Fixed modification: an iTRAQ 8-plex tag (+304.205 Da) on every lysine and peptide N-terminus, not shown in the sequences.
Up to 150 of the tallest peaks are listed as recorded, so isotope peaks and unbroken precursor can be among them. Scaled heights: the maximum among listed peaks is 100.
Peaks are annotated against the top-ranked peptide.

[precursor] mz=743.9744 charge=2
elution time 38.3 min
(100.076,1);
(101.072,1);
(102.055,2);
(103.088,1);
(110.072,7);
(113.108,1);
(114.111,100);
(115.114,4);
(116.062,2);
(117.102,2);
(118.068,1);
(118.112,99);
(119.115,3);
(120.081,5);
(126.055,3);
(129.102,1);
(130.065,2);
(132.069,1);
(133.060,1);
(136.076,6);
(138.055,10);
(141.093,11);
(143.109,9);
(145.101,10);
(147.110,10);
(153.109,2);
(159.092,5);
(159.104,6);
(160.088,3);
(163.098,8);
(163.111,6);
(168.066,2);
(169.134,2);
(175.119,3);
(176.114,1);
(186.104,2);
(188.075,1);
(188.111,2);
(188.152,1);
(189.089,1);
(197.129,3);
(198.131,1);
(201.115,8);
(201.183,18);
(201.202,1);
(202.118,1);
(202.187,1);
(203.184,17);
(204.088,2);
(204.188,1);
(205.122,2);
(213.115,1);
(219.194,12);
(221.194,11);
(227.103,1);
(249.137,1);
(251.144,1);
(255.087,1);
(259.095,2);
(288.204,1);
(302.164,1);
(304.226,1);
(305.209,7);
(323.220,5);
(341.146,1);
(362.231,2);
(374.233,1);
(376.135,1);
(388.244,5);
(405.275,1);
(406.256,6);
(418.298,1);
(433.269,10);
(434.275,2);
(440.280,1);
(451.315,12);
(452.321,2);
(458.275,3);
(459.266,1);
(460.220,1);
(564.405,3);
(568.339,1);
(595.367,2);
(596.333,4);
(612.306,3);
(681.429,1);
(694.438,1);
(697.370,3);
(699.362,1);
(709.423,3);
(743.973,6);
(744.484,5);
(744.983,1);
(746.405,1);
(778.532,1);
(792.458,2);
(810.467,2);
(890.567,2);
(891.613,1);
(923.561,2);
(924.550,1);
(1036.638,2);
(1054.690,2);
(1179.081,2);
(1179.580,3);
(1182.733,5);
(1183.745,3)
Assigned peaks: reporter at 114.111; reporter at 118.112; y1 at 451.315; b1 at 433.269; parent^2 at 743.973; immonium Y at 136.076; reporter at 115.114; b2 at 596.333; reporter at 119.115; b3 at 709.423; y2 at 564.405; reporter at 117.102; b1 isotope at 434.275; y6 at 1054.690; b4-H2O at 792.458; b6 at 1036.638; b4 at 810.467; b5 at 923.561; y1 isotope at 452.321; immonium Q at 101.072; a1 at 405.275; y4 at 778.532; reporter at 113.108; y5 at 891.613; a2 at 568.339; a3 at 681.429
Call: QYLTLLK - very strong
Matched intensity: 51%
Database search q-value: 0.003
Stretches of unproven order: none

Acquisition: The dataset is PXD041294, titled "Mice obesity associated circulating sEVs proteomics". The sample: organism: Mus musculus; strain: C57BL/6; material: circulating small extracellular vesicles from blood; extract: ultracentrifugation-purified small extracellular vesicles, tryptic peptides; diet: control diet and high fat diet samples mixed (iTRAQ). Peptides were generated by digestion with trypsin. The spectra were recorded on Q Exactive.